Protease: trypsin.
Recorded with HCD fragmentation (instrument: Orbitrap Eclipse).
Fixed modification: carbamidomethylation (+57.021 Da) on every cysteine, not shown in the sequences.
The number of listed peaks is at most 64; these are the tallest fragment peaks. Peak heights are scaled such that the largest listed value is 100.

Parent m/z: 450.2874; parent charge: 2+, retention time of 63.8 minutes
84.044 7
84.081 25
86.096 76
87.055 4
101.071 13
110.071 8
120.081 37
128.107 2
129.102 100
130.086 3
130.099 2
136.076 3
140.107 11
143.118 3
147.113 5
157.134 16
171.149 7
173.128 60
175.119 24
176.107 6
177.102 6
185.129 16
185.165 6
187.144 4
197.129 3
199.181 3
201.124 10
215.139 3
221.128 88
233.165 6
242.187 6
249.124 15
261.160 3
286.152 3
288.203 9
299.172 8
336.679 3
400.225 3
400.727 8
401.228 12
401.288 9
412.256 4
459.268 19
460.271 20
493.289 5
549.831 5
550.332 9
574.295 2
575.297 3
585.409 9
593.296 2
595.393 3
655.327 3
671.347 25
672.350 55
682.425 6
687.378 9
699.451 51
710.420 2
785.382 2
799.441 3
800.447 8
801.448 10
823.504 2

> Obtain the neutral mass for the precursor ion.
Taking the proton mass 1.00728 off the m/z and then multiplying by 2 gives 898.560 Da.

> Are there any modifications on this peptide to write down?
Yep: propionylation on K4.

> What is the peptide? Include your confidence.
SINK[Propionyl]LIR (high, 90%)

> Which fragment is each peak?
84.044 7 ?
84.081 25 ?
86.096 76 immonium L/I
87.055 4 immonium N
101.071 13 ?
110.071 8 ?
120.081 37 ?
128.107 2 ?
129.102 100 ?
130.086 3 ?
130.099 2 ?
136.076 3 ?
140.107 11 ?
143.118 3 ?
147.113 5 ?
157.134 16 ?
171.149 7 ?
173.128 60 a2
175.119 24 y1
176.107 6 ?
177.102 6 ?
185.129 16 ?
185.165 6 ?
187.144 4 ?
197.129 3 ?
199.181 3 ?
201.124 10 b2
215.139 3 ?
221.128 88 ?
233.165 6 ?
242.187 6 ?
249.124 15 ?
261.160 3 ?
286.152 3 ?
288.203 9 y2
299.172 8 ?
336.679 3 ?
400.225 3 ?
400.727 8 ?
401.228 12 ?
401.288 9 y3
412.256 4 int INK[Propionyl]
459.268 19 ?
460.271 20 ?
493.289 5 ?
549.831 5 ?
550.332 9 ?
574.295 2 ?
575.297 3 ?
585.409 9 y4
593.296 2 ?
595.393 3 ?
655.327 3 ?
671.347 25 ?
672.350 55 ?
682.425 6 y5-NH3
687.378 9 ?
699.451 51 y5
710.420 2 ?
785.382 2 ?
799.441 3 ?
800.447 8 ?
801.448 10 ?
823.504 2 ?

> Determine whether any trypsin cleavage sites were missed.
It has none.